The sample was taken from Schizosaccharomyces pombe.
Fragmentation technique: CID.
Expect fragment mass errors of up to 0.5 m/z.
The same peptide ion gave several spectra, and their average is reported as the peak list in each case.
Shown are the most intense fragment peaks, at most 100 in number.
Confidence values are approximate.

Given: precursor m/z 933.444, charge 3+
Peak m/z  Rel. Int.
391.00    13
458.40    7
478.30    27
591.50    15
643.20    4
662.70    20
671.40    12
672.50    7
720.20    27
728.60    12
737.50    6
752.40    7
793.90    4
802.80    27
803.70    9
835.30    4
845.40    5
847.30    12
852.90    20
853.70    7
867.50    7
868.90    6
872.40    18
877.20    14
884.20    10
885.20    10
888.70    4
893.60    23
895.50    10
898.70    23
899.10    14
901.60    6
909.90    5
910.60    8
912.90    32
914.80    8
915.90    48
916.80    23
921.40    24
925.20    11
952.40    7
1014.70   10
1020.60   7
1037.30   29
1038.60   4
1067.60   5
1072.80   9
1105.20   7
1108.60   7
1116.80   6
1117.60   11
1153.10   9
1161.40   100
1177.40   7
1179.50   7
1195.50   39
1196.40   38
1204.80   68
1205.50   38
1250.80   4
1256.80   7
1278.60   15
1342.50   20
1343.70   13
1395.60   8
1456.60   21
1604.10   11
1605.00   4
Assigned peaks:
- y3, 391.00
- y4, 478.30
- y5, 591.50
- y8, 877.20
- y9, 1037.30
- y10, 1108.60
- y11, 1195.50
- y12, 1342.50
- y13(2+), 728.60
- y22(2+), 1205.50
- b8, 901.60
- b9, 1014.70
- b11, 1256.80
- b13, 1456.60
- b14(2+), 802.80
- b21(2+), 1161.40
- b22(2+), 1204.80
- y11-H2O, 1177.40
- b16-H2O(2+), 872.40
- b17-H2O(2+), 952.40
- b19-H2O(2+), 1038.60
Suggested sequence: LIYPLDDAINQSIFSAC(+57.02)DGNLSDEK
Posterior probability: 0.99
Formula: C121H188N30O44S
Calculated mass: 2797.3116 Da
Cleavages seen: 13 of 24
Taxon: Schizosaccharomyces pombe